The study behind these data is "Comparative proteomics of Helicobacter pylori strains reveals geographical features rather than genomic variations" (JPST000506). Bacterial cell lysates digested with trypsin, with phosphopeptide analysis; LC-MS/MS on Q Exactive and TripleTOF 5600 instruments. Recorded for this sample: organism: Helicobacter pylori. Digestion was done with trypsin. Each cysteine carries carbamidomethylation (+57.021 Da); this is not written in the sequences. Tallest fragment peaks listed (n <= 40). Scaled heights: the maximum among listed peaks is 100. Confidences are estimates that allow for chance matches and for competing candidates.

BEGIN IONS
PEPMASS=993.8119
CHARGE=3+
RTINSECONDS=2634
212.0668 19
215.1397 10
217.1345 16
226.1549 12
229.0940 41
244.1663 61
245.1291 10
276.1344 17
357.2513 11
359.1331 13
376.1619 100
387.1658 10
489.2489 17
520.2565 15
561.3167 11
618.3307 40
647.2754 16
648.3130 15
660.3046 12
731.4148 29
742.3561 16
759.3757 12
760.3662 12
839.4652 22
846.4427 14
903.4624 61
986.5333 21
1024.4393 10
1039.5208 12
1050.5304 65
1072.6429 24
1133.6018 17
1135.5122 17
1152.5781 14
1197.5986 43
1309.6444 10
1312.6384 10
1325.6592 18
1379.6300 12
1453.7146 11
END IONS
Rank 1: NNFIGGGVFNDPFFQQFFGDLGGM(+15.99)IPK (confident)
Calculated mass: 2978.4062 Da
Error: +2.6 ppm
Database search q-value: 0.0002
Neutral mass: 2978.414 Da
Order taken from the database: F9-D11, P12-F13, G22-M24, P26-K27
Peak assignments: b(2)-NH3 = 212.0668 | int. PF-CO = 217.1345 | y(2)-H2O = 226.1549 | b(2) = 229.0940 | y(2) = 244.1663 | int. PF = 245.1291 | int. FQ = 276.1344 | y(3) = 357.2513 | b(3)-NH3 = 359.1331 | b(3) = 376.1619 | b(4) = 489.2489 | int. PFFQ = 520.2565 | y(6) = 618.3307 | int. PFFQQ = 648.3130 | b(7) = 660.3046 | y(7) = 731.4148 | b(8)-NH3 = 742.3561 | b(8) = 759.3757 | y(9)-CH4SO = 839.4652 | y(8) = 846.4427 | y(9) = 903.4624 | y(10)-CH4SO = 986.5333 | y(10) = 1050.5304 | y(11)-CH4SO = 1133.6018 | b(11) = 1135.5122 | y(11) = 1197.5986 | y(12) = 1325.6592 | b(13) = 1379.6300 | y(13) = 1453.7146